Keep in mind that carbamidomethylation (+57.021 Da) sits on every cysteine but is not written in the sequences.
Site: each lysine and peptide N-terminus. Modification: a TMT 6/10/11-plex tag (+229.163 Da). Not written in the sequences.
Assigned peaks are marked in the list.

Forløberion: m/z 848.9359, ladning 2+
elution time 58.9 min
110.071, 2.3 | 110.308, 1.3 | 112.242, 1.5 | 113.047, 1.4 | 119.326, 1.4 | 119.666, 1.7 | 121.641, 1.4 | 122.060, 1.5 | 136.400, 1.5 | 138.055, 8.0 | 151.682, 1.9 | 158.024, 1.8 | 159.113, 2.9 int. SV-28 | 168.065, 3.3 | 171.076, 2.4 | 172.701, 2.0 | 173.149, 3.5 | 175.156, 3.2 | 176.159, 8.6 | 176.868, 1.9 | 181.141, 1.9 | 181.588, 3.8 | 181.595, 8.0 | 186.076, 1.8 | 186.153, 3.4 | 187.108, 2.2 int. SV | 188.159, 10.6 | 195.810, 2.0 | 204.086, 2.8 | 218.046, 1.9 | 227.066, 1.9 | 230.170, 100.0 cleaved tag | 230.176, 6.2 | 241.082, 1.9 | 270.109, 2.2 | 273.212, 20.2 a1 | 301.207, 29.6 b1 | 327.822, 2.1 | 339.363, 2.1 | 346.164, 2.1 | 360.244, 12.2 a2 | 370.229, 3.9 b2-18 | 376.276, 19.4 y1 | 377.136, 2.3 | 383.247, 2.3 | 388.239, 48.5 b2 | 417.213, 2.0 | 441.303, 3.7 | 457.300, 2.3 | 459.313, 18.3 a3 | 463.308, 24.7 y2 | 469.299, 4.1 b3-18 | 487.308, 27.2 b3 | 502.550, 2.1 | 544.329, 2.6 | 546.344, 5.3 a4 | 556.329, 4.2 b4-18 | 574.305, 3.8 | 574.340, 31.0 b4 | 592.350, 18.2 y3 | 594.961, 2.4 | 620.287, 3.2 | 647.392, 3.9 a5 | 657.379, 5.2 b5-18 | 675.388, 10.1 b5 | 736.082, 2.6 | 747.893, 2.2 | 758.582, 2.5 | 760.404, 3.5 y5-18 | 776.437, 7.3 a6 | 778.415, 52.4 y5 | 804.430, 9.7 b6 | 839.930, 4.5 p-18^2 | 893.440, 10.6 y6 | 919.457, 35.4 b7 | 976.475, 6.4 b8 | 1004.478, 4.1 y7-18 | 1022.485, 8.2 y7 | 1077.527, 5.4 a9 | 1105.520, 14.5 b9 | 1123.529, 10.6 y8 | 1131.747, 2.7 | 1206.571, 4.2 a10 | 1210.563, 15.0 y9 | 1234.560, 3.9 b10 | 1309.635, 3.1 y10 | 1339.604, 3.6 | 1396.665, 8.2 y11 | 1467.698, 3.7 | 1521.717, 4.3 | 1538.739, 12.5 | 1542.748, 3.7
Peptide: ASVSTEDGEESK, probability 99%
Modified residues: only the fixed ones
Elemental formula: C64[13C]8H119N15[15N]2O29
Theoretical neutral mass: 1695.8569 Da
Precursor mass error: +0.2 ppm
Share of listed intensity explained: 78%
Bonds covered: 11 of 11
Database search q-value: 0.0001
Observed mass: 1695.857 Da

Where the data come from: Derived from Sus scrofa domesticus. The sample: material: lung tissue; tmt mix: control and hydrogen sulfide inhalation lung samples; fraction: fraction 4. The proteins were cleaved with trypsin. Acquisition details: instrument Orbitrap Fusion Lumos, fragmentation HCD.